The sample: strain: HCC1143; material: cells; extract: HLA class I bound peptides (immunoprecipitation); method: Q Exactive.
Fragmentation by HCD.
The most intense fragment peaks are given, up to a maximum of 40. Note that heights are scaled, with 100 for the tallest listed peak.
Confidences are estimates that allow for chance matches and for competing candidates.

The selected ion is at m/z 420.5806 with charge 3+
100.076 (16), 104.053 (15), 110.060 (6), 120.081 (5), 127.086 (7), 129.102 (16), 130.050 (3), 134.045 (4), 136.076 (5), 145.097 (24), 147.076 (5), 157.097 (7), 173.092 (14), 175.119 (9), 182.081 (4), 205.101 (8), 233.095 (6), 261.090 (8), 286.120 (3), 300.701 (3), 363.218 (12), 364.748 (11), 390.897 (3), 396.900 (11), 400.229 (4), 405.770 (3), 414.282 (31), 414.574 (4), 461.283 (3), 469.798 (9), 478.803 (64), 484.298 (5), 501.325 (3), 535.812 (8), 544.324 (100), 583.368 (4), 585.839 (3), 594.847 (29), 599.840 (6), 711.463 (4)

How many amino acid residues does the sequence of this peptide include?
Number of residues: 11.

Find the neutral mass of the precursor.
A neutral mass of 1258.720 Da follows from (m/z − 1.00728) × 3.

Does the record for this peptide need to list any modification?
Modifications to report: none.

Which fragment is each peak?
175.12 y1 | 501.33 y4 | 300.70 y5^2 | 364.75 y6^2 | 414.28 y7^2 | 478.80 y8^2 | 544.32 y9^2 | 363.22 y9^3 | 594.85 y10^2 | 396.90 y10^3 | 173.09 b2 | 484.30 y4-NH3 | 583.37 y5-NH3 | 711.46 y6-NH3 | 405.77 y7-NH3^2 | 469.80 y8-H2O^2 | 535.81 y9-NH3^2 | 585.84 y10-H2O^2 | 286.12 b3-H2O | 145.10 a2 | 414.57 p-H2O^3 | 129.10 VG-CO internal | 157.10 VG internal | 205.10 TM-CO internal | 233.10 TM internal | 261.09 ME internal | 104.05 Imm-M

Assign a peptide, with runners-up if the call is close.
1. ATMEVKVGRLR	secure